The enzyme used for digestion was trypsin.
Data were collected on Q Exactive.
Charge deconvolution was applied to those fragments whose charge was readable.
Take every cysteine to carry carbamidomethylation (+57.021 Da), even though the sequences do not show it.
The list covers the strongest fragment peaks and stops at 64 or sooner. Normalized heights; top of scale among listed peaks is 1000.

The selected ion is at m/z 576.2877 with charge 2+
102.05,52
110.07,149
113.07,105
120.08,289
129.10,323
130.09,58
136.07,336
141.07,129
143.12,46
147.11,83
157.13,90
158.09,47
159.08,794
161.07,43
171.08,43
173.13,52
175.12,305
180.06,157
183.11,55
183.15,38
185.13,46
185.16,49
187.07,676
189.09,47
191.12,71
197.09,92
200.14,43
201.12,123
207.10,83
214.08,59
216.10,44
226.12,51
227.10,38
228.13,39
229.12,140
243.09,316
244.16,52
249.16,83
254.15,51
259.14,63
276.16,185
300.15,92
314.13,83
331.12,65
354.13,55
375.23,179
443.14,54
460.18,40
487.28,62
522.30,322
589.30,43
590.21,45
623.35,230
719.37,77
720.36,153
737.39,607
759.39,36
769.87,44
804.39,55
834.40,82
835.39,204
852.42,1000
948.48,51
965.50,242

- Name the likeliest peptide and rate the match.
  DALDNTFVTR
Confidence: 0.99

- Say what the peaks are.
    175.12 y1 +R
  276.16 y2 +T
  375.23 y3 +V
  522.30 y4 +F
  623.35 y5 +T
  737.39 y6 +N
  852.42 y7 +D
  965.50 y8 +L
  187.07 b2 +DA
  300.15 b3 +L
  158.09 y1-17
  259.14 y2-17
  720.36 y6-17
  835.39 y7-17
  948.48 y8-17
  159.08 a2
  157.13 int. AL-28
  173.13 int. VT-28
  183.11 int. VT-18
  185.13 int. AL
  201.12 int. VT
  216.10 int. NT
  229.12 int. LD
  331.12 int. DNT
  120.08 imm(F)

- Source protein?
  40S ribosomal protein S4 (DASC09_021130, A0AAV5QIW6, Saccharomycopsis crataegensis), residues 212 to 221.

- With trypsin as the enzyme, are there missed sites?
  There are none.

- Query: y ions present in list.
  y1, y2, y3, y4, y5, y6, y7 and y8.

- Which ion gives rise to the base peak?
  Peak at m/z 852.42, assigned y7: the last 7 residues (DNTFVTR), charge 1+.